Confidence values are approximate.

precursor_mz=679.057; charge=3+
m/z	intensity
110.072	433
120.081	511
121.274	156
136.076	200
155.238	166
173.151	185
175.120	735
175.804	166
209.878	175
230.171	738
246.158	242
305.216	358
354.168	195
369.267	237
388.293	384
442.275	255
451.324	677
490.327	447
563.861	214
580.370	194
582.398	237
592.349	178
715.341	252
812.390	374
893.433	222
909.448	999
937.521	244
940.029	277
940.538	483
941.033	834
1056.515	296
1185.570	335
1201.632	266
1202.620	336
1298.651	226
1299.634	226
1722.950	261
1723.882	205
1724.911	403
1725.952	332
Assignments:
909.45: y8
175.12: y1
120.08: F immonium
490.33: b3^2
812.39: y7
305.22: intact tag
1185.57: y10
1056.52: y9
715.34: y6
246.16: y2
369.27: b1^2
1298.65: y11
563.86: b4^2
Putative peptide: [TMTpro]-K[TMTpro]IEFPPPNEEAR
Probability correct: 99%
Formula: C80[13C]14H149N19[15N]4O26
Calculated mass: 2034.1395 Da
Cleavages seen: 8 of 11
Taxon: Mus musculus
Measured neutral mass: 2034.149 Da

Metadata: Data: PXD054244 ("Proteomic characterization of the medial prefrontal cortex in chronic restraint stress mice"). The specimen is from Mus musculus. Chronic restraint stress was used to model depression in mice, and proteins of the medial prefrontal cortex were compared between stressed and control mice by TMT-labelled quantitative proteomics. Differential proteins were analysed for functional enrichment, pointing to synaptic function, autophagy and Wnt2b/beta-catenin signalling. Protein cleavage by trypsin. These spectra were measured on Orbitrap Fusion Lumos.